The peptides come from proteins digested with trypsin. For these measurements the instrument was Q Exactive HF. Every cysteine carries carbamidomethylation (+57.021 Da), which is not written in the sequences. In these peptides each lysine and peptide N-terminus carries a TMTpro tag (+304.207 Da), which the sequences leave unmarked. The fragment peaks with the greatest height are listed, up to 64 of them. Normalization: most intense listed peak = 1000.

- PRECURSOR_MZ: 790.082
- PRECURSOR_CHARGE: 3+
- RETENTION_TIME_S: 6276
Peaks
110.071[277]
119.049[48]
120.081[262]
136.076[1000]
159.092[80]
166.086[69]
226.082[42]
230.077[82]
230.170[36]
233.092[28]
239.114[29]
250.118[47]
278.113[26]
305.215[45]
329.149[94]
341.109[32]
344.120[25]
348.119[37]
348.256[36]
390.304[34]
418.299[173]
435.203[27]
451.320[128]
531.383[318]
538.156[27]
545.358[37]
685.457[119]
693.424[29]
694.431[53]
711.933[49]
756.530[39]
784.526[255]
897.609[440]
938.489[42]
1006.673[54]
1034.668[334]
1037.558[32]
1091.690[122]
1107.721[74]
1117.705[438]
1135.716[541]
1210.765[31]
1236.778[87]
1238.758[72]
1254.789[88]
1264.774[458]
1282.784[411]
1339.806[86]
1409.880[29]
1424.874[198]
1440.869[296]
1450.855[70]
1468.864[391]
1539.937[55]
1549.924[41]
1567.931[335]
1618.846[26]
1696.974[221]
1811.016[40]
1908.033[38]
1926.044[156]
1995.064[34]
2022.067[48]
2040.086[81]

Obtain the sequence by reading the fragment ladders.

The 3+ precursor at m/z 790.082 corresponds to a neutral mass of 2367.224 Da.

For the b series, read from the N-terminus and start from a proton (1.007):
b1 418.299: +417.292 = L/I with the terminal +304.21
b2 531.383: +113.084 = L/I
b4 685.457: +154.074 = perhaps G + P (order unknown)
b5 784.526: +99.069 = V
b6 897.609: +113.083 = L/I
b7 1034.668: +137.059 = H
b8 1135.716: +101.048 = T
b9 1282.784: +147.068 = F
b10 1468.864: +186.080 = W
b11 1567.931: +99.067 = V
b12 1696.974: +129.043 = E
b13 1811.016: +114.042 = N
b14 1926.044: +115.028 = D
b15 2040.086: +114.042 = N
Subtracting water and the last b ion from MH+: 310.13 = perhaps F + Y (order unknown)

Combined: LL<gap 154.074>VLHTFWVENDN<gap 310.13>. These steps give only the mass of each gap. Leu and Ile weigh the same, so both are written L.

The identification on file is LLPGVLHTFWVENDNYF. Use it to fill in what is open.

PG weighs 154.074, for the gap of 154.074.
YF weighs 310.132, for the gap of 310.13.
Whole peptide: calculated 2367.222 Da, measured 2367.224.

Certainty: near certain
Labelled peaks: 110.07 is imm(H), 120.08 is imm(F), 136.08 is imm(Y), 159.09 is imm(W), 166.09 is y1, 230.08 is internal ND, 239.11 is internal HT, 250.12 is internal NY-CO, 278.11 is internal NY, 305.22 is cleaved tag, 329.15 is y2, 344.12 is internal NDN, 390.30 is a1, 418.30 is b1, 435.20 is internal TFW, 531.38 is b2, 685.46 is b4, 756.53 is a5, 784.53 is b5, 897.61 is b6, 1006.67 is a7, 1034.67 is b7, 1107.72 is a8, 1117.71 is b8-H2O, 1135.72 is b8, 1254.79 is a9, 1264.77 is b9-H2O, 1282.78 is b9, 1440.87 is a10, 1450.86 is b10-H2O, 1468.86 is b10, 1539.94 is a11, 1549.92 is b11-H2O, 1567.93 is b11, 1696.97 is b12, 1811.02 is b13, 1908.03 is b14-H2O, 1926.04 is b14, 2022.07 is b15-H2O, 2040.09 is b15